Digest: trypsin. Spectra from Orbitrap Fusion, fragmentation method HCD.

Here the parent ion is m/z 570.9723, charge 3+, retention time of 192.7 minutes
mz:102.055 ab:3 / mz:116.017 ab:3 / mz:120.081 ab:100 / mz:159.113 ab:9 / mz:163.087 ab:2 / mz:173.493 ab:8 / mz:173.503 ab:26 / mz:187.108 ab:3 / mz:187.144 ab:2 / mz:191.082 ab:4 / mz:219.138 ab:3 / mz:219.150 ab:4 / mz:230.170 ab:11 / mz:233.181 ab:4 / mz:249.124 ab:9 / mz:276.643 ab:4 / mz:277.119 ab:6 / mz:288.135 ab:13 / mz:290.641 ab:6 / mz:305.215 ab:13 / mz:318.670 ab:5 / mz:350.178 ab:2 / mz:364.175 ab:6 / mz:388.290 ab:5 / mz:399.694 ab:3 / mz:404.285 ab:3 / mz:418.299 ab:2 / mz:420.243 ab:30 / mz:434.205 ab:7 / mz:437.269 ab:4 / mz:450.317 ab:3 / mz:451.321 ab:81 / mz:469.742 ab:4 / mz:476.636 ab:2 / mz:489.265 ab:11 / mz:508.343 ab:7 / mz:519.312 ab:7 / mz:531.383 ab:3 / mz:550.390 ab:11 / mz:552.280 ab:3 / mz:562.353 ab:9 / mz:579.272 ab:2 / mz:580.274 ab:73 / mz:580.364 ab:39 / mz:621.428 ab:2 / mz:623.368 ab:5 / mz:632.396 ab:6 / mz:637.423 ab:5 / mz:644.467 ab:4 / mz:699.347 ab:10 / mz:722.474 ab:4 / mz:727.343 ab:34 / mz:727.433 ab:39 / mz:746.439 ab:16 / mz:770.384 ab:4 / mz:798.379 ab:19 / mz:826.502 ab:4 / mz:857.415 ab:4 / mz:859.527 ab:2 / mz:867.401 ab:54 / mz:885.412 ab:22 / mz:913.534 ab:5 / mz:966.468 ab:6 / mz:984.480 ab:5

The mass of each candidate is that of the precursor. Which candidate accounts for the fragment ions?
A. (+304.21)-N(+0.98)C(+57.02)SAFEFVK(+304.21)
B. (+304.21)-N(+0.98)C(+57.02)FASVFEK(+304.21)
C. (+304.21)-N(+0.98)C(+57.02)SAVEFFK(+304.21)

(+304.21)-N(+0.98)C(+57.02)FASVFEK(+304.21), candidate B.

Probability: 0.99
Annotation: immonium E = 102.055, immonium F = 120.081, int SV-CO = 159.113, int SV = 187.108, int FE-CO = 249.124, int FE = 277.119, whole tag = 305.215, b1 = 420.243, y1 = 451.321, a2 = 552.280, y2-H2O = 562.353, b2 = 580.274, y2 = 580.364, a3 = 699.347, b3 = 727.343, y3 = 727.433, a4 = 770.384, b4 = 798.379, y4 = 826.502, a5 = 857.415, b5-H2O = 867.401, b5 = 885.412, y5 = 913.534, b6-H2O = 966.468, b6 = 984.480